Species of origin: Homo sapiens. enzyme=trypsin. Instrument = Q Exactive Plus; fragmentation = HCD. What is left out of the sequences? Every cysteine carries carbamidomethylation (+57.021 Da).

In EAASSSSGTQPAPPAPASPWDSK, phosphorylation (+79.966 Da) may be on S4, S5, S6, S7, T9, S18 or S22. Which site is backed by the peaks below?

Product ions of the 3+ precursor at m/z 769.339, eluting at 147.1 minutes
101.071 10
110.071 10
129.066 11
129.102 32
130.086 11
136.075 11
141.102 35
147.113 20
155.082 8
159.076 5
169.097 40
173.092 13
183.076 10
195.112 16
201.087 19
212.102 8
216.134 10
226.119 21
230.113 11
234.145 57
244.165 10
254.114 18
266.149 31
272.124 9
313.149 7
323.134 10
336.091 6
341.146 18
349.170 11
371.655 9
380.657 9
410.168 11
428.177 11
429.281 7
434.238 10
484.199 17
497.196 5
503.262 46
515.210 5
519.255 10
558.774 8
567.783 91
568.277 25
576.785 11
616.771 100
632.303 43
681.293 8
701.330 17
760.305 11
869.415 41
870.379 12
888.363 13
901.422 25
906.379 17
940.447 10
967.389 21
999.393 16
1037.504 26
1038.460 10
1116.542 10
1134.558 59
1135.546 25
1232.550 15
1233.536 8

Site assignment: S18 (EAASSSSGTQPAPPAPAS(+79.97)PWDSK). Compatible with y2 at 234.145, y3 at 349.170 and y5 at 632.303: S18. Not compatible: S22. The observation of y8 2+ at 484.199, y11 2+ at 616.771 and y8 at 967.389 is consistent with S18 and inconsistent with T9. There is a fit between y8 2+ at 484.199, y11 2+ at 616.771 and y8 at 967.389 and S18, and none between y8 2+ at 484.199, y11 2+ at 616.771 and y8 at 967.389 and S7.

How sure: secure, 99%
Ions assigned: {"y1": 147.113, "y2": 234.145, "y3": 349.170, "y5": 632.303, "y8": 967.389, "y8 2+": 484.199, "y11 2+": 616.771, "b2": 201.087, "b3": 272.124, "b10": 906.379, "y1-H2O": 129.102, "y1-NH3": 130.086, "y2-H2O": 216.134, "y6-H3PO4": 701.330, "y8-H3PO4": 869.415, "y9-H3PO4": 940.447, "y10-H3PO4": 1037.504, "y10-H3PO4 2+": 519.255, "y11-H3PO4": 1134.558, "y11-H3PO4 2+": 567.783, "b2-H2O": 183.076, "b3-H2O": 254.114, "b4-H2O": 341.146, "b5-H2O": 428.177, "b6-H2O": 515.210, "b9-H2O": 760.305, "b10-H2O": 888.363, "a2": 173.092, "int(PA-CO)": 141.102, "int(AS)": 159.076, "int(PA)": 169.097, "int(PP)": 195.112, "int(TQ-H2O)": 212.102, "int(QP)": 226.119, "int(TQ)": 230.113, "int(PAP)": 266.149, "int(PAPPA)": 434.238, "Q immonium": 101.071}